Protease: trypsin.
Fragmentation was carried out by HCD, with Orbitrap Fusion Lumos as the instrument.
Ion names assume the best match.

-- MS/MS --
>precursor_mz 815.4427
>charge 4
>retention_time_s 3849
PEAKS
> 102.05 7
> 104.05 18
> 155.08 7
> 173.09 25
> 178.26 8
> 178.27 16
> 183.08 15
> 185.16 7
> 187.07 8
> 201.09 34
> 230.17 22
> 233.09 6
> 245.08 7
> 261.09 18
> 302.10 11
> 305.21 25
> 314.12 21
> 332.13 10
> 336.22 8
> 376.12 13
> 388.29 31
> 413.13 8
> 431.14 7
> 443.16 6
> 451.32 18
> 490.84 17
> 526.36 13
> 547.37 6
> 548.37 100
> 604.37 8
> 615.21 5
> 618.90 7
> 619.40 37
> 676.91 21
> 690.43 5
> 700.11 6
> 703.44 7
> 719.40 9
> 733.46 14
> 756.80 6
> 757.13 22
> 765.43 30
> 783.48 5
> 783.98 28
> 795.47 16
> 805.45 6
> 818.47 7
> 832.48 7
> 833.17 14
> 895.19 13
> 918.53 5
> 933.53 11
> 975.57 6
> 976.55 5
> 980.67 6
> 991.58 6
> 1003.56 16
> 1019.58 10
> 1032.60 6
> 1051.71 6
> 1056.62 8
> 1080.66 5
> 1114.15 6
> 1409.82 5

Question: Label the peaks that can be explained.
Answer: a1 102.05, M immonium 104.05, a2 173.09, b2-H2O 183.08, internal-GE 187.07, b2 201.09, internal-ME-CO 233.09, internal-ED 245.08, internal-ME 261.09, internal-EDG 302.10, tag ion 305.21, b3-H2O 314.12, b3 332.13, internal-MED 376.12, internal-EDGE 431.14, b4-H2O 443.16, y1 451.32, y3++ 490.84, y4++ 526.36, y2 548.37, internal-GNK[TMTpro] 604.37, b6-H2O 615.21, y5++ 619.40, y6++ 676.91, internal-WAK[TMTpro] 690.43, y10+++ 700.11, internal-GNK[TMTpro]V 703.44, internal-DGNK[TMTpro] 719.40, y7++ 733.46, y12+++ 757.13, y19++++ 765.43, y8++ 783.98, y13+++ 795.47, internal-DWAK[TMTpro] 805.45, y14+++ 833.17, y16+++ 895.19, y17+++ 933.53, y18+++ 976.55, y3 980.67, y4 1051.71

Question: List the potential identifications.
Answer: EAMEDGEIDGNK[TMTpro]VTLDWAK[TMTpro]PK[TMTpro] (99%)